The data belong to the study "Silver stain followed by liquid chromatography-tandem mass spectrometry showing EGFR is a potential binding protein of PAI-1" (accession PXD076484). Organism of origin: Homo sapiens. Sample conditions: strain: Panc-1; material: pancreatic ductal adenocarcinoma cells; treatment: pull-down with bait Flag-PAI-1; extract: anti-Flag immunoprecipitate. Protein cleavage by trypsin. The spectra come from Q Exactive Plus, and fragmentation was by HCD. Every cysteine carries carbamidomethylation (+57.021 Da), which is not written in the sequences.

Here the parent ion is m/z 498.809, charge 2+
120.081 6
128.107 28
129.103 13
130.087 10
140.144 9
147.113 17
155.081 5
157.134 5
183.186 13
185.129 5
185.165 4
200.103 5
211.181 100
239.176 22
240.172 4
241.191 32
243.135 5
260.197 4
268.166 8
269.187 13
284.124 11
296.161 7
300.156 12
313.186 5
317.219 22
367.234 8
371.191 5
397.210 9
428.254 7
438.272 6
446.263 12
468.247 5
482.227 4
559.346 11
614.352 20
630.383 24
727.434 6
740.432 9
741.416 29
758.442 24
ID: [+26.0157]-VLQALEGLK, probability 85%
Modifications: an acetaldehyde adduct on the N-terminus
Backbone bonds with an ion: 7 of 8
Protein match: Small ribosomal subunit protein eS19 (RPS19, P39019)
Neutral mass: 995.603 Da
Order not fixed by the main ion series: V1-L2
Annotation:
- 211.181: a2
- 741.416: y7-NH3
- 758.442: y7
- 630.383: y6
- 317.219: y3
- 239.176: b2
- 147.113: y1
- 129.103: y1-H2O
- 446.263: y4
- 300.156: LEG internal
- 559.346: y5
- 130.087: y1-NH3
- 740.432: y7-H2O
- 367.234: b3
- 428.254: y4-H2O
- 438.272: b4
- 313.186: LQA internal
- 200.103: QA internal
- 157.134: AL-CO internal
- 243.135: LE internal
- 185.129: AL internal
- 371.191: ALEG internal
- 260.197: y2